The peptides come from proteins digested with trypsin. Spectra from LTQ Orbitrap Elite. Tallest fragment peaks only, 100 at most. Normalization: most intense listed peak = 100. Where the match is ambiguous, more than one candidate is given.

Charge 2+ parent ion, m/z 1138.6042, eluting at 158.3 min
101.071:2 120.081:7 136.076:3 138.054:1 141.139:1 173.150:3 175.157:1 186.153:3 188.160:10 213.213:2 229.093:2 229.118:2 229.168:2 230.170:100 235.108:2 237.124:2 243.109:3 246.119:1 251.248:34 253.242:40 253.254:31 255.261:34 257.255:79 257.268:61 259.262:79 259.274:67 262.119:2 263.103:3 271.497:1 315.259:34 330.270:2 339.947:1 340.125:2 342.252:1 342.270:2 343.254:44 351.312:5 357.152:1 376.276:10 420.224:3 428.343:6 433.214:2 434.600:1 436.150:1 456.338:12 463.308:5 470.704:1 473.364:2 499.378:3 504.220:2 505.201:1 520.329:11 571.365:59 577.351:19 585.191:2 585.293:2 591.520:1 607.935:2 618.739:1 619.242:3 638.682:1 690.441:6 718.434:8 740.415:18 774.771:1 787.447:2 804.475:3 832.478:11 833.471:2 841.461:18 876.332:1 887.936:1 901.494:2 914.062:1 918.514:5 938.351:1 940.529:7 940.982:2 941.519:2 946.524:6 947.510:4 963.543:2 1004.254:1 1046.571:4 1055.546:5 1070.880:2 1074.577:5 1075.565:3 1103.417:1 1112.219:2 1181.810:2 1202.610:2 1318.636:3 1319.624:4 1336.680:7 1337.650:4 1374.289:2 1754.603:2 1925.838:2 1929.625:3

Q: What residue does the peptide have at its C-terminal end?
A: Residue: lysine (K).

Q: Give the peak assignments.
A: 376.276: y1, 463.308: y2, 520.329: y3, 577.351: y4, 740.415: y5, 841.461: y6, 940.529: y7, 343.254: b1, 456.338: b2, 571.365: b3, 718.434: b4, 832.478: b5, 946.524: b6, 1074.577: b7, 1336.680: b9, 315.259: a1, 428.343: a2, 690.441: a4, 357.152: int NNQ, 504.220: int FNNQ, 505.201: int NQFD, 101.071: imm Q, 120.081: imm F, 136.076: imm Y, 230.170: whole tag

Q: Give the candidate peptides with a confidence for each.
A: [TMT6plex]-LIDFNNQFDVTYGGSK[TMT6plex]
Estimated confidence: 0.99

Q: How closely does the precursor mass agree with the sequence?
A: Using the theoretical m/z of 1138.6018, one obtains an error of +2.1 ppm.